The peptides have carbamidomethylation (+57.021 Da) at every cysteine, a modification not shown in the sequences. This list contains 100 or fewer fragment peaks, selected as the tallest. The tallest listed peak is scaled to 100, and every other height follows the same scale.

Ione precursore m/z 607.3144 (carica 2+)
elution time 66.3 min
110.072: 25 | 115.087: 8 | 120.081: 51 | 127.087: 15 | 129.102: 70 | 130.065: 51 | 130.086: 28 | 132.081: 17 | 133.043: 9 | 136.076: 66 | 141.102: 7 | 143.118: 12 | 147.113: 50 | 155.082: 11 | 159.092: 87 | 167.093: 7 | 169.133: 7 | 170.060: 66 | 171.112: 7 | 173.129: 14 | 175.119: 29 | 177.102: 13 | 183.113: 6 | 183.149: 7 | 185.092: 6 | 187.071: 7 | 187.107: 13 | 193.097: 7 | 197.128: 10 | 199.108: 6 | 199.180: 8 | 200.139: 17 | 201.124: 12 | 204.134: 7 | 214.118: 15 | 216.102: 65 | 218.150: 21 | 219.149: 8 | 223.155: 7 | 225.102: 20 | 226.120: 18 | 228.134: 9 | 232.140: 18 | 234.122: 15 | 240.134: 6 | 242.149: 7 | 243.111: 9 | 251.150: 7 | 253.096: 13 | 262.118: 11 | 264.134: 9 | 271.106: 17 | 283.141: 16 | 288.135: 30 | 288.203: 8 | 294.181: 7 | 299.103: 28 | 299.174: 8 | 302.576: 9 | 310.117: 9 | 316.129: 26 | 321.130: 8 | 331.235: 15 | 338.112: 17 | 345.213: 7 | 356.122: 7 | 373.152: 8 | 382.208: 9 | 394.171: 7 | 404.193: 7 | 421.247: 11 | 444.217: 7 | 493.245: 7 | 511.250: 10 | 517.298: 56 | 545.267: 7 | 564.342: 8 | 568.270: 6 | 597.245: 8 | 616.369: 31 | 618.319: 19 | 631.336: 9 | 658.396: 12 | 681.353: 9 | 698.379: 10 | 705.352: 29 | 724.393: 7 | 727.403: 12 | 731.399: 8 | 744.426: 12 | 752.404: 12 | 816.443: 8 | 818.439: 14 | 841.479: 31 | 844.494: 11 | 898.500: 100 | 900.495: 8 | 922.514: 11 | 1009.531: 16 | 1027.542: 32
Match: WEGPQVGEIAK
Estimated confidence: 0.99
Alternatives: none
Modifications: none
Chemical formula: C55H84N14O17
Calculated monoisotopic mass: 1212.6139 Da
Precursor mass error: +0.3 ppm
Species: Tenebrio molitor
Neutral mass: 1212.614 Da
Order not shown by the fragments: G7-E8
Annotated peaks: 129.102 is y_1-18 | 130.086 is y_1-17 | 147.113 is y_1 | 159.092 is Imm-W | 200.139 is y_2-18 | 201.124 is y_2-17 | 218.150 is y_2 | 283.141 is internal-GPQ | 288.135 is a_2 | 316.129 is b_2 | 331.235 is y_3 | 373.152 is b_3 | 382.208 is internal-GPQV | 421.247 is y_8(2+) | 511.250 is internal-PQVGE | 517.298 is y_5 | 616.369 is y_6 | 727.403 is y_7-17 | 744.426 is y_7 | 841.479 is y_8 | 898.500 is y_9 | 1009.531 is y_10-18 | 1027.542 is y_10

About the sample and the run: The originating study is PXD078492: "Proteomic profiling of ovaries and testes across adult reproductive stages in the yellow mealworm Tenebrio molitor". This sample is of Tenebrio molitor origin. Experimental condition: material: ovary; time: 1 days post-eclosion. Digestion: trypsin. The peptide ions were fragmented by HCD; the mass spectrometer was Q Exactive HF.